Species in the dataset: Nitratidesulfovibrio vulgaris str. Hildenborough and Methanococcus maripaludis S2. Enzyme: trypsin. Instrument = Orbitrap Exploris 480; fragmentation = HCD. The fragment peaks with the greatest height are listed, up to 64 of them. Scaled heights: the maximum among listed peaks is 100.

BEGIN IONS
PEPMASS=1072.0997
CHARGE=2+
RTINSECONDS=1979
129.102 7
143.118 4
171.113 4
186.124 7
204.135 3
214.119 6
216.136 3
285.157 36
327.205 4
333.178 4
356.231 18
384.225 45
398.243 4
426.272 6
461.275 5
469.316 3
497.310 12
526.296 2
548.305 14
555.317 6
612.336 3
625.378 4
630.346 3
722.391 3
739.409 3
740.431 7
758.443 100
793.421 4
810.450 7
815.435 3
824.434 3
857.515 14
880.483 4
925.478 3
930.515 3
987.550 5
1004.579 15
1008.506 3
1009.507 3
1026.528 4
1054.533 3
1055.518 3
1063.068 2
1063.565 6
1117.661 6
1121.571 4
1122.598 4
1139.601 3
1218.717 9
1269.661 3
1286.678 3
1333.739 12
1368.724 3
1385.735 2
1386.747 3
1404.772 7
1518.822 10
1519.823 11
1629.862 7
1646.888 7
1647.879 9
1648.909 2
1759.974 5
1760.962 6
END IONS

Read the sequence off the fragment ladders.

With m/z 1072.0997 and charge 2+, the precursor has a neutral mass of 2142.185 Da.

y ladder, starting at 19.018 for water plus a proton, read from the C-terminus:
y2 204.135: +185.117 = maybe G + K; order not shown
y3 333.178: +129.043 = E
y4 461.275: +128.097 = K
y5 548.305: +87.030 = S
y7 758.443: +210.138 = maybe L/I + P; order not shown
y8 857.515: +99.072 = V
y9 1004.579: +147.064 = F
y10 1117.661: +113.082 = L/I
y11 1218.717: +101.056 = T
y12 1333.739: +115.022 = D
y13 1404.772: +71.033 = A
y14 1518.822: +114.050 = N
y15 1646.888: +128.066 = Q
y16 1759.974: +113.086 = L/I
Mass difference, last y ion to MH+: 383.22 = a stretch of undetermined residues

The b series goes from the N-terminus, and its starting value is a proton (1.007):
b2 171.113: +170.106 = maybe A + V, or G + L/I; order not shown
b3 285.157: +114.044 = N
b4 384.225: +99.068 = V
b5 497.310: +113.085 = L/I
b6 625.378: +128.068 = Q
b7 739.409: +114.031 = N
b8 810.450: +71.041 = A
b9 925.478: +115.028 = D
b10 1026.528: +101.050 = T
b11 1139.601: +113.073 = L/I
b12 1286.678: +147.077 = F
b13 1385.735: +99.057 = V

Result: [gap 170.106]NVLQNADTLFV[gap 210.138]SKE[gap 185.117], incomplete where a mass is shown. L stands for leucine or isoleucine, which have the same mass.

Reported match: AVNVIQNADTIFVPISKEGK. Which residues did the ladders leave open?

AV weighs 170.106, for the gap of 170.106.
PI weighs 210.137, for the gap of 210.138.
GK weighs 185.116, for the gap of 185.117.
Its calculated mass is 2142.168 Da, and the precursor gives 2142.185.

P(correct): 0.99
Assignments:
* 129.102 = y1-H2O
* 143.118 = a2
* 171.113 = b2
* 186.124 = y2-H2O
* 204.135 = y2
* 214.119 = int VN
* 216.136 = int SK
* 285.157 = b3
* 327.205 = int NVI
* 333.178 = y3
* 356.231 = a4
* 384.225 = b4
* 426.272 = int VNVI
* 461.275 = y4
* 469.316 = a5
* 497.310 = b5
* 548.305 = y5
* 555.317 = int PISKE
* 612.336 = int PISKEG
* 625.378 = b6
* 722.391 = b7-NH3
* 739.409 = b7
* 740.431 = y7-H2O
* 758.443 = y7
* 793.421 = b8-NH3
* 810.450 = b8
* 815.435 = y15-NH3(2+)
* 857.515 = y8
* 880.483 = y16(2+)
* 925.478 = b9
* 987.550 = y9-NH3
* 1004.579 = y9
* 1008.506 = b10-H2O
* 1009.507 = b10-NH3
* 1026.528 = b10
* 1117.661 = y10
* 1122.598 = b11-NH3
* 1139.601 = b11
* 1218.717 = y11
* 1269.661 = b12-NH3
* 1286.678 = b12
* 1333.739 = y12
* 1368.724 = b13-NH3
* 1385.735 = b13
* 1386.747 = y13-H2O
* 1404.772 = y13
* 1518.822 = y14
* 1519.823 = y14 isotope
* 1629.862 = y15-NH3
* 1646.888 = y15
* 1647.879 = y15 isotope
* 1759.974 = y16
* 1760.962 = y16 isotope